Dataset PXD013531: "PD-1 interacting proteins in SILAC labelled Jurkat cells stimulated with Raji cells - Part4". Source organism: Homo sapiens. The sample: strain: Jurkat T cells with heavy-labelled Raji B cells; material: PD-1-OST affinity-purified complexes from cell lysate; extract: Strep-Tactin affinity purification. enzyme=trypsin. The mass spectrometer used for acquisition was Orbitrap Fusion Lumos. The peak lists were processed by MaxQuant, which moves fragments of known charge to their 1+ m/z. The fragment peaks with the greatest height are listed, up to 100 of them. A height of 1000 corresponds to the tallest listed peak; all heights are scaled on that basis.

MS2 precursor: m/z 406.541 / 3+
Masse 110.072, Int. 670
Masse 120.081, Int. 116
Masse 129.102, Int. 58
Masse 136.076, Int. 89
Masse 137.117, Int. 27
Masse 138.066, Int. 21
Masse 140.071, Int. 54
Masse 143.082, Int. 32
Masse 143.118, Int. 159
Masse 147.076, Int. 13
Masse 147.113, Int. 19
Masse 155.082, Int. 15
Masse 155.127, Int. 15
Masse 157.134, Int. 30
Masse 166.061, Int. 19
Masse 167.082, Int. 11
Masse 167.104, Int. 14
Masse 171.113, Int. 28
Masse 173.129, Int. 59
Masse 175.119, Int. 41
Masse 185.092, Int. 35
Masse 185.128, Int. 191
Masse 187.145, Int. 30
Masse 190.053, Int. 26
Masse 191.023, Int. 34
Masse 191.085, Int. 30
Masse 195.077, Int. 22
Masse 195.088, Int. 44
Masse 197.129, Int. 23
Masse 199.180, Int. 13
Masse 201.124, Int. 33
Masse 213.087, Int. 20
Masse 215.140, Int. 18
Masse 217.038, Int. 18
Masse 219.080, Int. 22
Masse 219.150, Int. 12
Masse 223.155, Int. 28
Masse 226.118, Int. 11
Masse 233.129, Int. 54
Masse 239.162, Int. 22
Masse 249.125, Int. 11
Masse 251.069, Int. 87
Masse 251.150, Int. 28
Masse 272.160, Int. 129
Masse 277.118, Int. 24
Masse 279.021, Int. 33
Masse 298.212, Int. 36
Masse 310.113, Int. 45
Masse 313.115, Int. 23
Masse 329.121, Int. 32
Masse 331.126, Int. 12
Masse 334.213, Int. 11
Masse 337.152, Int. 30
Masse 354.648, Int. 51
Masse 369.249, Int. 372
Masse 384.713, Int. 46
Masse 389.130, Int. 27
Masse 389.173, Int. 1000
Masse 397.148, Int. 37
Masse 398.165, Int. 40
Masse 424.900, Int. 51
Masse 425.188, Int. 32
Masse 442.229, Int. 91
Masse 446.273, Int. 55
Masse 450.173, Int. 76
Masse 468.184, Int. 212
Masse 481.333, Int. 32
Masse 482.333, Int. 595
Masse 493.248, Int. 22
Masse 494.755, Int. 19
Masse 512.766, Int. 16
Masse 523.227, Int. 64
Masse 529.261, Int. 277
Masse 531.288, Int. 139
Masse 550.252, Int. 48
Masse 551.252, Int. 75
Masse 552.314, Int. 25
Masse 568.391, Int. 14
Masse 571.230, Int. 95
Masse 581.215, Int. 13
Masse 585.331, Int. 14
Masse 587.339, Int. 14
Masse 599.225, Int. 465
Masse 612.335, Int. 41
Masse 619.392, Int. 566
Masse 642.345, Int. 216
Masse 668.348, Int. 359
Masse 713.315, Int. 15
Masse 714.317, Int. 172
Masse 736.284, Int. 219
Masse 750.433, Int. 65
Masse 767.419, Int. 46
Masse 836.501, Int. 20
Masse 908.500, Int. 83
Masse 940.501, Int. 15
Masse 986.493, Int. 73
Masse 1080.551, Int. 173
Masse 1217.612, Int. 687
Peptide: HGDSAMHLALR(+10.01) (99%)
Formula: C44[13C]6H82N14[15N]4O15S | Calculated monoisotopic mass: 1216.6010 Da | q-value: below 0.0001 | Source protein: Nuclear factor NF-kappa-B p100 subunit (NFKB2, Q00653) | Location: 559-569 | Taxon: Homo sapiens | Measured neutral mass: 1216.601 Da | Order taken from the database: none
Fragment ions:
m/z 185.128: y1
m/z 298.212: y2
m/z 369.249: y3
m/z 482.333: y4
m/z 619.392: y5
m/z 750.433: y6
m/z 908.500: y8
m/z 1080.551: y10
m/z 195.088: b2
m/z 310.113: b3
m/z 397.148: b4
m/z 468.184: b5
m/z 599.225: b6
m/z 736.284: b7
m/z 425.188: b8++
m/z 450.173: b5-H2O
m/z 581.215: b6-H2O
m/z 571.230: a6
m/z 1217.612: precursor
m/z 223.155: internal-HL-CO
m/z 251.150: internal-HL
m/z 331.126: internal-GDSA
m/z 110.072: immonium H